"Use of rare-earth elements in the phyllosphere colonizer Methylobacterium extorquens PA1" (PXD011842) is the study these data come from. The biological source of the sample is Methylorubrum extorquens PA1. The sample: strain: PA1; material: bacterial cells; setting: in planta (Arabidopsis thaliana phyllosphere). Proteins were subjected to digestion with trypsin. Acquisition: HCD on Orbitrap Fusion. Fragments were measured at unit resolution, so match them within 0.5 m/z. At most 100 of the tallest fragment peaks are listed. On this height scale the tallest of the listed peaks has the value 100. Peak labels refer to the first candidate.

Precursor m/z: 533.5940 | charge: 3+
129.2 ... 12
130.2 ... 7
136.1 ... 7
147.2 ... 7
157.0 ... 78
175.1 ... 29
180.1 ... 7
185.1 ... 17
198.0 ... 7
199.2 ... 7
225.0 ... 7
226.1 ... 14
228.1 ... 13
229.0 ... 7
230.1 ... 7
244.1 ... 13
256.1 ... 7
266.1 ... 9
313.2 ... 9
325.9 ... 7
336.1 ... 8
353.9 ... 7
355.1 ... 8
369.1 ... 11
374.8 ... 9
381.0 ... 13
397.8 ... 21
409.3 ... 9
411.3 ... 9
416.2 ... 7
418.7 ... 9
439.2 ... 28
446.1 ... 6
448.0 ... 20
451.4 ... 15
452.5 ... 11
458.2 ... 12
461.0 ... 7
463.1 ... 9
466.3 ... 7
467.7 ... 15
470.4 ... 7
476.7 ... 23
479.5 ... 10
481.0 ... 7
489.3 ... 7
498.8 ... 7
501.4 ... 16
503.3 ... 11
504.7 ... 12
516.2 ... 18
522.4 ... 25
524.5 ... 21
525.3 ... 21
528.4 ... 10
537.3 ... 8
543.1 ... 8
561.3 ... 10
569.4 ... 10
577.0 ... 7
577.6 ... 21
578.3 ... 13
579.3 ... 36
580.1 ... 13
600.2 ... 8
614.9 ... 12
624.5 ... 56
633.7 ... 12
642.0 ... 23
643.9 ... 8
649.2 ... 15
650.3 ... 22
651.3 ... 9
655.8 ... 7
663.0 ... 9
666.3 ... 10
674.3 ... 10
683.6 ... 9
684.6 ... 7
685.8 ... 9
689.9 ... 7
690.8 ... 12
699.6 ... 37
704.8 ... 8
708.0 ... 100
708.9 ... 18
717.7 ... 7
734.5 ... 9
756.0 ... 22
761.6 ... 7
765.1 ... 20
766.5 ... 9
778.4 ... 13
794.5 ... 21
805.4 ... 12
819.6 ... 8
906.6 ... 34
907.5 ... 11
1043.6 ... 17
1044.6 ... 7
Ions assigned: {"708.0": "y_11++", "157.0": "a_2 or y_1-H2O", "579.3": "y_4", "906.6": "y_7", "175.1": "y_1", "522.4": "y_8++", "650.3": "y_5", "185.1": "b_2", "1043.6": "y_8", "451.4": "y_3", "778.4": "y_6", "580.1": "y_4 isotope", "907.5": "y_7 isotope", "561.3": "y_4-H2O", "651.3": "y_5 isotope", "411.3": "b_7++", "325.9": "y_5++", "1044.6": "y_8 isotope"}
First choice: ALNEQHQQAQFER
Conf.: 99%
Other possibilities: none in contention
Mods: none
Elemental formula: C67H103N23O23
Theoretical neutral mass: 1597.7597 Da
Precursor mass error: +0.3 ppm
Explained intensity: 32%
Bond coverage: 8 of 12
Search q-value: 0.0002
Measured neutral mass: 1597.760 Da
Order taken from the database: A1-L2, N3-Q5, F11-E12